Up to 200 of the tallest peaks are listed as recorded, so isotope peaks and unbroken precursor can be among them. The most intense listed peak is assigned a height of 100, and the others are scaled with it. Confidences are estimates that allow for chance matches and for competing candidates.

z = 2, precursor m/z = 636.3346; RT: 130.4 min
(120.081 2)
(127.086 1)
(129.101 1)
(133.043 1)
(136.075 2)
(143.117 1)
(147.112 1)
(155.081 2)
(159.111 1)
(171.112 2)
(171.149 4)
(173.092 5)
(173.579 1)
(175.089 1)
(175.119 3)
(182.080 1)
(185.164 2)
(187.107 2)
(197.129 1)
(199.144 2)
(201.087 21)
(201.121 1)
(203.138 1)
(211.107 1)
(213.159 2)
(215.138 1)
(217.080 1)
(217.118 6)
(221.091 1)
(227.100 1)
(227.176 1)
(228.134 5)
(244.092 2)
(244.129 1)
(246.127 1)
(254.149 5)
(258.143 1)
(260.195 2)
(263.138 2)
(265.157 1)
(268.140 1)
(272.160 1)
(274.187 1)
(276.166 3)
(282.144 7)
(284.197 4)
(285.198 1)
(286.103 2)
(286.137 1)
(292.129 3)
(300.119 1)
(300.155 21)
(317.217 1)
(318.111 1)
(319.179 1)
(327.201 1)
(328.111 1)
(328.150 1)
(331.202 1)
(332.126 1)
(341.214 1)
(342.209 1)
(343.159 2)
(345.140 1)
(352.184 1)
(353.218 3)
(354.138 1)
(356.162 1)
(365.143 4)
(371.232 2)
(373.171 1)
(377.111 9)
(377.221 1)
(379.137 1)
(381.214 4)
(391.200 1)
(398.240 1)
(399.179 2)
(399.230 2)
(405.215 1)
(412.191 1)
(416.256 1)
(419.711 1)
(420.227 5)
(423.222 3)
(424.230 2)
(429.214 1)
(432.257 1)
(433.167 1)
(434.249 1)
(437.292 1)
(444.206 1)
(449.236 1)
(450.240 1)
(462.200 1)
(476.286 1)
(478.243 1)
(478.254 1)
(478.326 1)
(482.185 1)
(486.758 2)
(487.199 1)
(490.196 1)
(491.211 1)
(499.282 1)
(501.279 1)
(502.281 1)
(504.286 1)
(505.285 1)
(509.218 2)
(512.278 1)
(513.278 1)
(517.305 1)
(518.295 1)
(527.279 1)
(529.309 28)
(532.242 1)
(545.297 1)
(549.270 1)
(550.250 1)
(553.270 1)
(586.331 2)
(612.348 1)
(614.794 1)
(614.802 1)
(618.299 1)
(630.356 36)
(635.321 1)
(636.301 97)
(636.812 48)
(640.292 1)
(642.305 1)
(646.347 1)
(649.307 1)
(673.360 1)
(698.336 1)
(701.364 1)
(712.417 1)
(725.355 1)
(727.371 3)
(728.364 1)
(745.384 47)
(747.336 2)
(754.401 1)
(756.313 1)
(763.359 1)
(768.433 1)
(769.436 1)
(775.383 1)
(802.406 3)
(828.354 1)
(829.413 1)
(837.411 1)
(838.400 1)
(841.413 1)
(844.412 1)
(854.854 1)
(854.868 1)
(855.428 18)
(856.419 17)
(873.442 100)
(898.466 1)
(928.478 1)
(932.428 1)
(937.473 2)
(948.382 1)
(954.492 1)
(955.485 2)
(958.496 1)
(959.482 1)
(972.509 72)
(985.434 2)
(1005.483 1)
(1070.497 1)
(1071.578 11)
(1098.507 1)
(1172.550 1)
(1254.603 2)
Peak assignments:
int(PG-CO) 127.086
int(AV-CO) 143.117
int(PG) 155.081
int(AV) 171.112
int(VV-CO) 171.149
a2 173.092
y1 175.119
int(VV) 199.144
b2 201.087
int(VT) 201.121
int(DT) 217.080
int(VQ) 228.134
int(QD) 244.092
int(PGV) 254.149
int(GVT) 258.143
a3 272.160
y2 276.166
b3-H2O 282.144
b3 300.155
int(VVQ) 327.201
int(VQD) 343.159
int(QDT) 345.140
b4-H2O 381.214
int(AVVQ) 398.240
y4 432.257
int(VQDT) 444.206
y9-NH3^2 478.243
y9^2 486.758
y5-NH3 512.278
y5-NH3 M+1 513.278
b5 527.279
y5 529.309
y6-H2O 612.348
y6 630.356
b6 642.305
y7-H2O 727.371
y7 745.384
y8-H2O 855.428
y8-NH3 856.419
y8 873.442
y9-H2O 954.492
y9-NH3 955.485
y9 972.509
y10 1071.578
Sequence: EAVVQDTPGVTR 0.99
Elemental formula: C53H90N16O20
Precursor error: +2.3 ppm
Matched intensity: 60%
Cleavages seen: 9 of 11
From protein: GTPase Der (der, A0A2I1I2U2)
Position in protein: 106-117
Protein's organism: Schaalia odontolytica
Measured neutral mass: 1270.655 Da
Residues whose order the peaks leave open: E1-A2, G9-V10

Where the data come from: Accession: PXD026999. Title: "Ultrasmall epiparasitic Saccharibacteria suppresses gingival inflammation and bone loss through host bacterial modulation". The biological material was derived from Schaalia odontolytica. Conditions of this sample: material: cell wall; medium: brain heart infusion (BHI) broth; time: 24 h growth; extract: mutanolysin-released cell wall proteins. Proteins were subjected to digestion with trypsin. Mass spectrometer: Orbitrap Fusion.